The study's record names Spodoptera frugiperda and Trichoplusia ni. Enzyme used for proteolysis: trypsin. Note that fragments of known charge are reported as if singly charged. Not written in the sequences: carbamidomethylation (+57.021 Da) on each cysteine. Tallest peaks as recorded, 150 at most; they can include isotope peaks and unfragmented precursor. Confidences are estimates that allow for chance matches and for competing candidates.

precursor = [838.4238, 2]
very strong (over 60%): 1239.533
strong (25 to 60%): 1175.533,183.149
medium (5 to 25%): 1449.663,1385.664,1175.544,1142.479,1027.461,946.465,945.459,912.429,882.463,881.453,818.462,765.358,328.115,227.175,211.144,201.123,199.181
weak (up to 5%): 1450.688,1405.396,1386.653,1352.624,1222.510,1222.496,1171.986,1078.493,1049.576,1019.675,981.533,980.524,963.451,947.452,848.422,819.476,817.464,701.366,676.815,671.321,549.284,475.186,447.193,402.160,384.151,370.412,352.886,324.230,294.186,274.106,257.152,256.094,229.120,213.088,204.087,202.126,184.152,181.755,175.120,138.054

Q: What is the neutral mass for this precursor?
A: The expression (m/z − 1.00728) × 2 evaluates to 1674.833 Da.

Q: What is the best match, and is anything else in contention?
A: LIPLPDDFSELM(ox)NR
Confidence: 0.99

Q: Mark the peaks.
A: 175.120 (y1), 549.284 (y4), 765.358 (y6), 912.429 (y7), 1027.461 (y8), 1142.479 (y9), 1239.533 (y10), 1352.624 (y11), 676.815 (y11++), 1449.663 (y12), 227.175 (b2), 324.230 (b3), 701.366 (y6-CH4SO), 963.451 (y8-CH4SO), 1175.533 (y10-CH4SO), 1222.510 (y10-NH3), 980.524 (b9-H2O), 199.181 (a2), 183.149 (internal IP-CO), 211.144 (internal IP), 213.088 (internal PD), 328.115 (internal PDD), 475.186 (internal PDDF), 184.152 (internal IP-CO iso1)

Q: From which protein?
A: E3 ubiquitin-protein ligase (LOC113500132, A0A7E5W7Z3, Trichoplusia ni), residues 1623 to 1636.

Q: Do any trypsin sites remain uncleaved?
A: No missed sites.